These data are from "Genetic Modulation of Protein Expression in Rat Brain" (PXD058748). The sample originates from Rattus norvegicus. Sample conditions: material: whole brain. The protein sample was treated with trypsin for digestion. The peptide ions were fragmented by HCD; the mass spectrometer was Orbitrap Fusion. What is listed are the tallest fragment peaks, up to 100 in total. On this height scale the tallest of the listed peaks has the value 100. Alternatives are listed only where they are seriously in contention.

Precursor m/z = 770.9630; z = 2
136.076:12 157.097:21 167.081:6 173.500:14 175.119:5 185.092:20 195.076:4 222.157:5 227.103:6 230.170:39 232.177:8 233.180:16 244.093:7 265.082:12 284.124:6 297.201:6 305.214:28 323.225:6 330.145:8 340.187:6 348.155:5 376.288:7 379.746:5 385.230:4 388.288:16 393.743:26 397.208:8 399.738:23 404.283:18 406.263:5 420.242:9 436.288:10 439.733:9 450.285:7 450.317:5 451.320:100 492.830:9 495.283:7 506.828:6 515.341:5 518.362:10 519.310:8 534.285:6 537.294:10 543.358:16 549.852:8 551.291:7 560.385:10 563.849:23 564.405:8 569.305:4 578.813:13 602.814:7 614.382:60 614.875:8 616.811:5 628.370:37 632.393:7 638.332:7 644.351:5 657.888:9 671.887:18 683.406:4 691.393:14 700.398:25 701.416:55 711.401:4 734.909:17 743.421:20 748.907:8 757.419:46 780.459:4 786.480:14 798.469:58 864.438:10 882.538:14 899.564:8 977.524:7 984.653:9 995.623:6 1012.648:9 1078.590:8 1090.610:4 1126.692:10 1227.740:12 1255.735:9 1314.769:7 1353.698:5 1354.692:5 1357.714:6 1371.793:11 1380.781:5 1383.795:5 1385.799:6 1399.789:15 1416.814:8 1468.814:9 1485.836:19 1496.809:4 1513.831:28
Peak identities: 451.320 y1 +K(tmtpro) | 564.405 y2 +L | 534.285 b2 +(tmtpro)-ND | 864.438 b6 | 977.524 b7 +L | 1090.610 b8 +L | 305.214 whole tag
Leading candidate: (tmtpro)-NDGTTALLK(tmtpro) 0.90
Molecular formula: C55[13C]14H119N13[15N]4O21
Matched intensity: 12%
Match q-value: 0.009
Neutral mass: 1539.911 Da
Residues whose order the peaks leave open: N1-D2, G3-A6
Apparently also in the isolation window: (tmtpro)-VRPEIINESGNPSYK(tmtpro) (3+), giving 560.385 b2 | 614.382 y2 | 701.416 y3 | 786.480 b4 | 798.469 y4 | 899.564 b5 | 1012.648 b6 | 1126.692 b7 | 1255.735 b8 | 1399.789 b10 | 1513.831 b11